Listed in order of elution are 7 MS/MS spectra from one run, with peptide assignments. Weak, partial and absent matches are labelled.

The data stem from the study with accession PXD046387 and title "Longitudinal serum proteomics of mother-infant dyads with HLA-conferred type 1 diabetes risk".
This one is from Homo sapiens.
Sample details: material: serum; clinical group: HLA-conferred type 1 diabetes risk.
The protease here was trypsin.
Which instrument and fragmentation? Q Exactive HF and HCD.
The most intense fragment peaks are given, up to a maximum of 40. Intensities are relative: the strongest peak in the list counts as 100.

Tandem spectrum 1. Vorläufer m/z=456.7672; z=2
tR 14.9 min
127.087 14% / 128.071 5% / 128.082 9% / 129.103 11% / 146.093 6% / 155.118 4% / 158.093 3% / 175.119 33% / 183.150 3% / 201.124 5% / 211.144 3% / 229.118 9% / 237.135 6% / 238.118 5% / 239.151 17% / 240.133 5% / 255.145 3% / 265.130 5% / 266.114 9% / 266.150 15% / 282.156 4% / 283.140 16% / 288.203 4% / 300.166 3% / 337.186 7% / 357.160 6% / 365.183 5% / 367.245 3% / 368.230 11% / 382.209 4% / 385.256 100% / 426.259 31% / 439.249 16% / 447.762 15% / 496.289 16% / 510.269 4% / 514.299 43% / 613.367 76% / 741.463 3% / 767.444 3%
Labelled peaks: 175.12 is y1 +R, 288.20 is y2 +L, 385.26 is y3 +P, 514.30 is y4 +E, 613.37 is y5 +V, 741.46 is y6 +K, 300.17 is b2 +[Carbamyl]-QK, 158.09 is y1-NH3, 367.25 is y3-H2O, 368.23 is y3-NH3, 496.29 is y4-H2O, 282.16 is b2-H2O, 283.14 is b2-NH3, 382.21 is b3-NH3, 510.27 is b4-H2O, 447.76 is parent-H2O++, 183.15 is int PL-CO, 201.12 is int VE-CO, 211.14 is int PL, 229.12 is int VE
Rank 1: [Carbamyl]-QKVEPLR
Reliability: 70%
Also possible: QK[Carbamyl]VEPLR (confidence 15%)

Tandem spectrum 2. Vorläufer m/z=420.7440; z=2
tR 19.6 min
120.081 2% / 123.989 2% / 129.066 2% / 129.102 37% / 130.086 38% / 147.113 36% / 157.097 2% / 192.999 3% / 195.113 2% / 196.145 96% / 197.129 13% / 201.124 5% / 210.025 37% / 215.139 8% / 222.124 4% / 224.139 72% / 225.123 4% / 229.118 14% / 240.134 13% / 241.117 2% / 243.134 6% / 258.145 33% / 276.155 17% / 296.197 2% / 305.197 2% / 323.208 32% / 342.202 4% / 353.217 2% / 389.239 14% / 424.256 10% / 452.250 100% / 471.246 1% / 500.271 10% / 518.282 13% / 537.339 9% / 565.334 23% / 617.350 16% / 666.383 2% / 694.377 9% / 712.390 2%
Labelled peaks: no assignments
Rank 1: none found

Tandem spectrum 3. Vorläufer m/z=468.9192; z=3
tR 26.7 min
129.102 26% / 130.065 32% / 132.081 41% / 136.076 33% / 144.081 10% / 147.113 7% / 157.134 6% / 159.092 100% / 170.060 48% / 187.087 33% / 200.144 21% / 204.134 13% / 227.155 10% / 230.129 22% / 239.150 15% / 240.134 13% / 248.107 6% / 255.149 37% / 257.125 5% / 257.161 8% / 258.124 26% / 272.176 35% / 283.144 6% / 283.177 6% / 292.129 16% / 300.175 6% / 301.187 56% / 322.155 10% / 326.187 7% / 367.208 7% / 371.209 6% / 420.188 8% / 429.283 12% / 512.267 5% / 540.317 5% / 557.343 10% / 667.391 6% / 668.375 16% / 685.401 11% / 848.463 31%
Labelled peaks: 147.11 is y1 +K, 204.13 is y2 +G, 301.19 is y3 +P, 429.28 is y4 +K, 557.34 is y5 +Q, 685.40 is y6 +Q, 848.46 is y7 +Y, 300.18 is b2 +WL, 371.21 is b3 +A, 129.10 is y1-H2O, 283.18 is y3-H2O, 540.32 is y5-NH3, 668.38 is y6-NH3, 272.18 is a2, 230.13 is int AW-CO, 257.13 is int QQ, 257.16 is int QK, 258.12 is int AW, 292.13 is int YQ, 420.19 is int YQQ, 136.08 is immonium Y, 159.09 is immonium W
Rank 1: WLAWYQQKPGK
Reliability: 99%
Precursor error: +0.5 ppm
Bonds covered: 9 of 10
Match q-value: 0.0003
Specificity: one end was not made by the enzyme

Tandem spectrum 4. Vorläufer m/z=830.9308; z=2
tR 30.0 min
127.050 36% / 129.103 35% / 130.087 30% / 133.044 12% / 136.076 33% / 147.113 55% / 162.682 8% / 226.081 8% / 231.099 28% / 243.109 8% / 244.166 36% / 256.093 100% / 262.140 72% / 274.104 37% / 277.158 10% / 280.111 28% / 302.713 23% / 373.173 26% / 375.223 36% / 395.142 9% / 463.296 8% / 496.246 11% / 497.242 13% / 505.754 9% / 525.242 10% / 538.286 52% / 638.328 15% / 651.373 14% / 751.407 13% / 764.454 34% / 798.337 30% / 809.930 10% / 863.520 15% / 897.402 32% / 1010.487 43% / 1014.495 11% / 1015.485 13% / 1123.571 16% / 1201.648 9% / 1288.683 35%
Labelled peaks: 147.11 is y1 +K, 262.14 is y2 +D, 375.22 is y3 +L, 538.29 is y4 +Y, 651.37 is y5 +I, 764.45 is y6 +L, 863.52 is y7 +V, 1201.65 is y10 +SNH, 1288.68 is y11 +S, 274.10 is b2 +[Carbamyl]-TE, 373.17 is b3 +V, 798.34 is b7, 897.40 is b8 +V, 1010.49 is b9 +L, 505.75 is b9++, 1123.57 is b10 +I, 129.10 is y1-H2O, 130.09 is y1-NH3, 256.09 is b2-H2O, 497.24 is b9-NH3++, 136.08 is immonium Y
Rank 1: [Carbamyl]-TEVSSNHVLIYLDK
Reliability: 90%
Precursor error: +0.1 ppm
Bonds covered: 10 of 13
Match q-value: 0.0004

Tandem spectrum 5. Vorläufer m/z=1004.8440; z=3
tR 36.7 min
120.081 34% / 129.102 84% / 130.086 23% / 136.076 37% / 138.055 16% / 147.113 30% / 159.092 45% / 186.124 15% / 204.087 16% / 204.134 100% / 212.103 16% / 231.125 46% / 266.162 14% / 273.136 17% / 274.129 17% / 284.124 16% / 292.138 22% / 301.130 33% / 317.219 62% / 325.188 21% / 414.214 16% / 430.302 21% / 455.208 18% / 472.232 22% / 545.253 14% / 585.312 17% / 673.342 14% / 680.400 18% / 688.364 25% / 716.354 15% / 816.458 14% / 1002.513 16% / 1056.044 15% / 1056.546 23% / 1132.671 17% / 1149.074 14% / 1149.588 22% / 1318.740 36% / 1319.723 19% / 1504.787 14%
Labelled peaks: 147.11 is y1 +K, 204.13 is y2 +G, 317.22 is y3 +I, 430.30 is y4 +I, 680.40 is y6 +SY, 1132.67 is y10, 1318.74 is y12 +GE, 1056.04 is y19++, 1149.07 is y20++ +W, 472.23 is b3 +[Carbamyl]-KHY, 585.31 is b4 +L, 716.35 is b5 +M, 129.10 is y1-H2O, 130.09 is y1-NH3, 186.12 is y2-H2O, 292.14 is b2-NH3, 455.21 is b3-NH3, 688.36 is a5, 212.10 is int PN, 273.14 is int HY-CO, 301.13 is int HY, 325.19 is int PNL, 414.21 is int HYL, 545.25 is int HYLM, 120.08 is immonium F, 136.08 is immonium Y, 159.09 is immonium W, 1056.55 is y19++ isotope
Rank 1: [Carbamyl]-KHYLMWGLSSDFWGEKPNLSYIIGK
Reliability: 40%
Also possible: K[Carbamyl]HYLMWGLSSDFWGEKPNLSYIIGK (confidence 30%); anything else (confidence 30%)

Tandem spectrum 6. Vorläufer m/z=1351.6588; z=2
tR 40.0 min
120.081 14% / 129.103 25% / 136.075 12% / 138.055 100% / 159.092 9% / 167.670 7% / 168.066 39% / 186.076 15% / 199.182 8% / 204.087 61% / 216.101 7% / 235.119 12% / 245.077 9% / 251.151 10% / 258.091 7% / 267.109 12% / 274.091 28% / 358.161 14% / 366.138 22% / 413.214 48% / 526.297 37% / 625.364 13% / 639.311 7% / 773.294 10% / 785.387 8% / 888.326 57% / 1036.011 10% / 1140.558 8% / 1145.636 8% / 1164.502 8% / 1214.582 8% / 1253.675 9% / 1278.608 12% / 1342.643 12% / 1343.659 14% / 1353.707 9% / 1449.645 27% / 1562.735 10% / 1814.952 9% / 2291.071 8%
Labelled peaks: 413.21 is y3 +HEK, 526.30 is y4 +L, 625.36 is y5 +V, 785.39 is y6 +C[Carbamidomethyl], 1253.68 is y10, 1814.95 is y15, 773.29 is b6, 888.33 is b7 +D, 1164.50 is b9 +YL, 1449.65 is b12 +SVV, 1562.74 is b13 +L, 1278.61 is b21++, 129.10 is y1-H2O, 1342.64 is parent-H2O++, 136.08 is immonium Y
Rank 1: [Formyl]-RMPC[Carbamidomethyl]AEDYLSVVLNQLC[Carbamidomethyl]VLHEK
Reliability: 35%
Also possible: anything else (confidence 65%)

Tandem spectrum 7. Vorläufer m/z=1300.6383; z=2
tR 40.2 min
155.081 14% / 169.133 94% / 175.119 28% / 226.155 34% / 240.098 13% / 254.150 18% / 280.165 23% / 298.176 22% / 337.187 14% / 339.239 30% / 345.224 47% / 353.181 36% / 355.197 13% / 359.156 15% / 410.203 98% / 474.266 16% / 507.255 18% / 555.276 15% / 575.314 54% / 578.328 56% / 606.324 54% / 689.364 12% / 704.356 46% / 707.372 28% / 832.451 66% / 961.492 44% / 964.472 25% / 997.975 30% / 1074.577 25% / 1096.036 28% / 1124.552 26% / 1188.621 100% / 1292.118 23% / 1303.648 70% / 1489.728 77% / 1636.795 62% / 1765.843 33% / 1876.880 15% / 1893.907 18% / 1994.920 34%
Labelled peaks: 175.12 is y1 +R, 345.22 is y3 +GL, 474.27 is y4 +E, 575.31 is y5 +T, 704.36 is y6 +E, 832.45 is y7 +K, 961.49 is y8 +E, 1074.58 is y9 +L, 1188.62 is y10 +N, 1303.65 is y11 +D, 1489.73 is y12 +W, 1636.80 is y13 +F, 1765.84 is y14 +E, 1893.91 is y15 +Q, 997.98 is y16++ +T, 1096.04 is y18++ +PV, 1124.55 is y19++ +G, 240.10 is b2 +[Glu->pyro-Glu]-EQ, 353.18 is b3 +L, 410.20 is b4 +G, 507.26 is b5 +P, 606.32 is b6 +V, 707.37 is b7 +T, 964.47 is b9 +QE, 1876.88 is y15-NH3, 689.36 is b7-H2O, 578.33 is a6, 1292.12 is parent-NH3++, 155.08 is int GP, 254.15 is int GPV, 280.17 is int PVT-H2O, 298.18 is int PVT, 355.20 is int GPVT, 359.16 is int TQE, 555.28 is int PVTQE
Rank 1: [Glu->pyro-Glu]-EQLGPVTQEFWDNLEKETEGLR
Reliability: 75%
Also possible: anything else (confidence 25%)